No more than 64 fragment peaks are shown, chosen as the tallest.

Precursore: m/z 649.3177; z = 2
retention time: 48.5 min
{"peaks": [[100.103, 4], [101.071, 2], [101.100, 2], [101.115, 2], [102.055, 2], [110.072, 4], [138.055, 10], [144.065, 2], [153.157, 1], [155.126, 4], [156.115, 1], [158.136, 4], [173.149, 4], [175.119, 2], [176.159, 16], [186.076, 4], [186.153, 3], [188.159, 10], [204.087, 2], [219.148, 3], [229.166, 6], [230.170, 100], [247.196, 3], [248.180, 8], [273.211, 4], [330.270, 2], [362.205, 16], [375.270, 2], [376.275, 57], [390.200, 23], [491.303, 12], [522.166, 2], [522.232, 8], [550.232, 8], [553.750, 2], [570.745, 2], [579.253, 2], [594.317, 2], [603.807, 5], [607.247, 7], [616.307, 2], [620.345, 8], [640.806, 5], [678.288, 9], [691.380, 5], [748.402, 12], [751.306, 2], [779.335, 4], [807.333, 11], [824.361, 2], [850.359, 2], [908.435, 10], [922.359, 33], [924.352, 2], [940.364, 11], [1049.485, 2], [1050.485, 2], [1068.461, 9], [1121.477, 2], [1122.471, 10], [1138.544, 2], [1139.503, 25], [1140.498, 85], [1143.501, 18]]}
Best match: [TMT6plex]-C[Carbamidomethyl]C[Carbamidomethyl]GAEDK[TMT6plex]
Confidence: 99%
Mods: a TMT 6/10/11-plex tag on the N-terminus, carbamidomethylation on C1, carbamidomethylation on C2 and a TMT 6/10/11-plex tag on K7; Elemental formula: C46[13C]8H90N12[15N]2O18S2; Calculated mass: 1296.6208 Da; Error: +0.0 ppm; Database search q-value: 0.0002; Protein match: Albumin (ALB, A0A3Q2I2E9); Protein positions: 618-624; Residues the ladder does not order: none
What each peak is: 102.06 = imm. E, 230.17 = intact tag, 362.21 = a1, 376.28 = y1, 390.20 = b1, 491.30 = y2, 522.23 = a2, 550.23 = b2, 579.25 = a3, 607.25 = b3, 620.35 = y3, 640.81 = parent-NH3++, 678.29 = b4, 691.38 = y4, 748.40 = y5, 779.34 = a5, 807.33 = b5, 908.44 = y6, 922.36 = b6

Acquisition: The sample was obtained from Equus caballus. Recorded for this sample: material: saliva; mixed conditions: acute abdominal disease and healthy horses with pooled internal standard. Proteolytic enzyme: trypsin. Note that the instrument was Q Exactive Plus.